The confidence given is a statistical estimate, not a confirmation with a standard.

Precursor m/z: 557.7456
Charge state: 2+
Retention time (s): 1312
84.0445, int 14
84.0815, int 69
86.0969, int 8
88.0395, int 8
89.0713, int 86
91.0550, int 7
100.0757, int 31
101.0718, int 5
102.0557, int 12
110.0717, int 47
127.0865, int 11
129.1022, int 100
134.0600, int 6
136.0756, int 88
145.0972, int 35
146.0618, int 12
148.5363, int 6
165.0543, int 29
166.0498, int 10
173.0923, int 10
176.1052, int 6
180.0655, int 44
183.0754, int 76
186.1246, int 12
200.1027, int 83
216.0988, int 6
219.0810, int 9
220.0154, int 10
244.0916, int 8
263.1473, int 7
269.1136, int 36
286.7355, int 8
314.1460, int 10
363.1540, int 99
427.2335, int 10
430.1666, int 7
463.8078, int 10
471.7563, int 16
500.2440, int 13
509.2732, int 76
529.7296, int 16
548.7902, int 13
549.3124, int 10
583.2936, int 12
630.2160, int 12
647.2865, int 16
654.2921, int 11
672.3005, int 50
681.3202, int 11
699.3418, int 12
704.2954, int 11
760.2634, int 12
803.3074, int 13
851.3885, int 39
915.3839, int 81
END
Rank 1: AQNEGKAM(+15.99)SY (prob. 99%)
Mods: oxidation on M8 | Calculated monoisotopic mass: 1113.4761 Da | Share of listed intensity explained: 40% | Cleavages seen: 5 of 9 | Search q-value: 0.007 | Protein: Zinc finger protein 507 (ZNF507, Q8TCN5) | Location: 116-125 | Taxon: Homo sapiens | Measured neutral mass: 1113.477 Da
Peaks accounted for: {"imm E-H2O": 84.0445, "imm K-NH3": 84.0815, "imm Q": 101.0718, "imm E": 102.0557, "imm Y": 136.0756, "b2-NH3": 183.0754, "b2": 200.1027, "y2": 269.1136, "b3": 314.1460, "y6-H2O": 654.2921, "y6": 672.3005, "b7": 699.3418, "y8-CH4SO": 851.3885, "y8": 915.3839}

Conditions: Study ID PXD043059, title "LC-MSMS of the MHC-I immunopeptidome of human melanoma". The sample was sourced from Homo sapiens. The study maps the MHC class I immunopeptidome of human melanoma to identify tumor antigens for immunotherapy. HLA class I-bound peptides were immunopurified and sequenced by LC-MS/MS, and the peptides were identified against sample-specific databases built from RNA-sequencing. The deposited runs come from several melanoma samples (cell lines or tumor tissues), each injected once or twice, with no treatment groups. Sample details: extract: MHC class I immunoprecipitated peptides. The peptides under study were measured in the absence of a protease digestion step. Recorded on orbitrap.